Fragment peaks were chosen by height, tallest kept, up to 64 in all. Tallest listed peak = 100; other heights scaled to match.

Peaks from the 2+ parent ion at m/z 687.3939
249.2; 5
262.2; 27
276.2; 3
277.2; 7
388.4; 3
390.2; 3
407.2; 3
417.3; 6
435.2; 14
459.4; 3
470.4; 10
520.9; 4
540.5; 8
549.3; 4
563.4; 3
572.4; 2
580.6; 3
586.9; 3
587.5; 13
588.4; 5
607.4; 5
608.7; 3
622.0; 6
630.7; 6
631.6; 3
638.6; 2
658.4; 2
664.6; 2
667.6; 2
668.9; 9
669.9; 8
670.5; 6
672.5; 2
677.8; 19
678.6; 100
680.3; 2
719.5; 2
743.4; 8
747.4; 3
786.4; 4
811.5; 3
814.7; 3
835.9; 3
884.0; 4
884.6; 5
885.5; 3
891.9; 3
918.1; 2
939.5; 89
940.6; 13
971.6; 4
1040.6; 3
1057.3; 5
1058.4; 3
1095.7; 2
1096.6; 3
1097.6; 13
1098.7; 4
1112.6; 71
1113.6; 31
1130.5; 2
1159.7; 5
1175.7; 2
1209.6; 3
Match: IYGTPVGNIAQLK
Est. probability: 0.99
Other possibilities: none
Chemical formula: C63H104N16O18
Calculated monoisotopic mass: 1372.7715 Da
Precursor error: +1.3 ppm
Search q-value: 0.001
Measured neutral mass: 1372.773 Da
Peak annotations: [(459.4, "y(4)"), (572.4, "y(5) +I"), (743.4, "y(7) +GN"), (939.5, "y(9) +PV"), (470.4, "y(9)^2"), (1040.6, "y(10) +T"), (520.9, "y(10)^2"), (1097.6, "y(11) +G"), (277.2, "b(2) +IY"), (435.2, "b(4) +GT"), (540.5, "y(11)-18^2"), (1096.6, "b(11)-18"), (1209.6, "b(12)-18"), (407.2, "a(4)"), (678.6, "prec-18^2"), (940.6, "y(9) M+1"), (1098.7, "y(11) M+1")]

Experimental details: The study's record names Bathymodiolus thermophilus and Bathymodiolus azoricus. Sample conditions: material: gill tissue. Cleavage enzyme: trypsin. Fragment tolerance: 0.5 m/z.